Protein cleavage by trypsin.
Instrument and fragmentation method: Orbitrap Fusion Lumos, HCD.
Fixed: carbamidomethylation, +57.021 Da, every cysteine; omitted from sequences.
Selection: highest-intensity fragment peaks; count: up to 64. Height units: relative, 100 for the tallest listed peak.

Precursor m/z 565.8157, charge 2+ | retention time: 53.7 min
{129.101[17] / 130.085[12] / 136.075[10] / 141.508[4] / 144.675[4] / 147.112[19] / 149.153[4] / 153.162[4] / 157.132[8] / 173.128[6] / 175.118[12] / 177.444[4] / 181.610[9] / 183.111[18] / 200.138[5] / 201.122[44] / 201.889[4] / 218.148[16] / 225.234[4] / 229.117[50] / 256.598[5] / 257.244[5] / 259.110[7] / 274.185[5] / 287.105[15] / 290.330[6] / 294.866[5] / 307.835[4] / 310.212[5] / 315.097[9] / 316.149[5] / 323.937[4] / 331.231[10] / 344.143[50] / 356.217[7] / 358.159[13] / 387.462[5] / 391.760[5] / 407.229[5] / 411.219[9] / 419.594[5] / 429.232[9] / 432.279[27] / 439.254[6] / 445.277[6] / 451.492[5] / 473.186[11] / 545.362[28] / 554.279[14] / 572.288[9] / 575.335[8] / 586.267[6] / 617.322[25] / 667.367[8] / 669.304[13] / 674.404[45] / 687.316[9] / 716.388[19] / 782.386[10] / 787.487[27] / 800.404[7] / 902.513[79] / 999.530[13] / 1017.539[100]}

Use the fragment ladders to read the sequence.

Precursor: m/z 565.8157; charge: 2+; neutral mass: 1129.617 Da.

Beginning at water plus a proton (19.018), read the y ions from the C-terminus:
y1 147.112: +128.094 = K
y2 218.148: +71.036 = A
y3 331.231: +113.083 = L/I
y4 432.279: +101.048 = T
y5 545.362: +113.083 = L/I
y6 674.404: +129.042 = E
y7 787.487: +113.083 = L/I
y8 902.513: +115.026 = D
y9 1017.539: +115.026 = D
Taking the last y ion from MH+ leaves 113.09 = L/I

b ions: N-terminus first, starting mass one proton (1.007):
b2 229.117: +228.110 = maybe D + L/I, or E + V, or M + P; order not shown
b3 344.143: +115.026 = D
b5 586.267: +242.124 = maybe E + L/I, or K + N; order not shown
b7 800.404: +214.137 = maybe L/I + T; order not shown
The last b ion falls 312.21 short of MH+ minus water, which corresponds to perhaps R + R

The matching sequence is IDDLELTLAK, which has a calculated mass of 1129.623 Da. Caveat: nothing in these steps tells L from I.

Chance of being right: 99%
Annotation: y_1 at 147.112 | y_2 at 218.148 | y_3 at 331.231 | y_4 at 432.279 | y_5 at 545.362 | y_6 at 674.404 | y_7 at 787.487 | y_8 at 902.513 | y_9 at 1017.539 | b_2 at 229.117 | b_3 at 344.143 | b_5 at 586.267 | b_7 at 800.404 | y_1-H2O at 129.101 | y_1-NH3 at 130.085 | y_2-H2O at 200.138 | y_9-H2O at 999.530 | b_7-H2O at 782.386 | a_2 at 201.122 | a_3 at 316.149 | internal LEL at 356.217 | internal DLE at 358.159 | internal DDLE at 473.186